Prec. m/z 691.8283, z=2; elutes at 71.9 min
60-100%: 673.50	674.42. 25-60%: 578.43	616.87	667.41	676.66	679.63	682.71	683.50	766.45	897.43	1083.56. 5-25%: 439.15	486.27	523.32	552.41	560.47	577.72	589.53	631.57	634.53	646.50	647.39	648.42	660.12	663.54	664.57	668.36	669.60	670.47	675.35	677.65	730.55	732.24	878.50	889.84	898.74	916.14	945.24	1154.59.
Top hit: DLAGEMVDLYEK [firm, 99%]
Modifications: none; Molecular formula: C60H95N13O22S; Calculated mass: 1381.6435 Da; Bond coverage: 8 of 11; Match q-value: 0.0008
Peak assignments: 439.15 y3; 486.27 b5; 552.41 y4; 577.72 y10^2+; 634.53 y11^2+; 667.41 y5; 668.36 y5 iso1; 682.71 precursor-H2O^2+; 766.45 y6; 897.43 y7; 1083.56 y9; 1154.59 y10

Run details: Proteolysis: trypsin. The peptide ions were fragmented by CID; the mass spectrometer was LTQ Orbitrap Velos. The fragment scans are low resolution (about ±0.5 m/z).